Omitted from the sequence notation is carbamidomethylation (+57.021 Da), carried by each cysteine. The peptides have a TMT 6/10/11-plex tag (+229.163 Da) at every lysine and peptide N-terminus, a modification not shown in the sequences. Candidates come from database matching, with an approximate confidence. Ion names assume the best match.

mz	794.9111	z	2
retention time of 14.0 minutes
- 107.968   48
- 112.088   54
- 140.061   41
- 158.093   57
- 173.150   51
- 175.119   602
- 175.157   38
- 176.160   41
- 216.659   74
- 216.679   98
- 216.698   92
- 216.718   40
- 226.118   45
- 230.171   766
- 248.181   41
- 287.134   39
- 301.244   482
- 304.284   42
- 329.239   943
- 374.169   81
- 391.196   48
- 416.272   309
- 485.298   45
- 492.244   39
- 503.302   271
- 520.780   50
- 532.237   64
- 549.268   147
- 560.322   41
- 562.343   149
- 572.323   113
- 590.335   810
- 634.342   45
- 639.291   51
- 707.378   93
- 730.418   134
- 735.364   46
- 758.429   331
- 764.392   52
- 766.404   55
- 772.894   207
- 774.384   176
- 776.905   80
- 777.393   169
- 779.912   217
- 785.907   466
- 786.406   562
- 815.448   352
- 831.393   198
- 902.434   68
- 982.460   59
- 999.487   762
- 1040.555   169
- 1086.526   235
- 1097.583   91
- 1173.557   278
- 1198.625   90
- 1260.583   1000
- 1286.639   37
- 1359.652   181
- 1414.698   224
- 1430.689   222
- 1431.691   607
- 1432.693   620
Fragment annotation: y(1)+ = 175.12 | y(3)+ = 391.20 | y(4)+ = 492.24 | y(5)+ = 549.27 | y(7)+ = 774.38 | y(8)+ = 831.39 | y(9)+ = 902.43 | y(10)+ = 999.49 | y(11)+ = 1086.53 | y(12)+ = 1173.56 | y(13)+ = 1260.58 | b(1)+ = 329.24 | b(2)+ = 416.27 | b(3)+ = 503.30 | b(4)+ = 590.34 | b(6)+ = 758.43 | b(7)+ = 815.45 | b(9)+ = 1040.56 | b(10)+ = 1097.58 | b(11)+ = 1198.63 | b(13)+ = 1414.70 | y(1)-NH3+ = 158.09 | y(2)-NH3+ = 287.13 | y(3)-NH3+ = 374.17 | y(5)-NH3+ = 532.24 | y(10)-NH3+ = 982.46 | b(3)-H2O+ = 485.30 | b(4)-H2O+ = 572.32 | a(1)+ = 301.24 | a(4)+ = 562.34 | precursor-H2O++ = 785.91 | precursor-NH3++ = 786.41 | int PQ = 226.12 | immonium R-NH3 = 112.09 | tag ion = 230.17
Peptide: VSSSPAGPQGTSER
Conf.: 99%
Theoretical neutral mass: 1587.8056 Da | Backbone bonds with an ion: 11 of 13 | From protein: Protein mono-ADP-ribosyltransferase PARP12 (Parp12, A6IET7)

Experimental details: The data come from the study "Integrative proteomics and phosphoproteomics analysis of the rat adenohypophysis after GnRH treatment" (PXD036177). In terms of species, the sample is from Rattus norvegicus. Experimental condition: material: adenohypophysis; multiplexed conditions: negative control and GnRH (gonadorelin) treated. The proteins were cleaved with trypsin. The peptide ions were fragmented by HCD; the mass spectrometer was Q Exactive HF.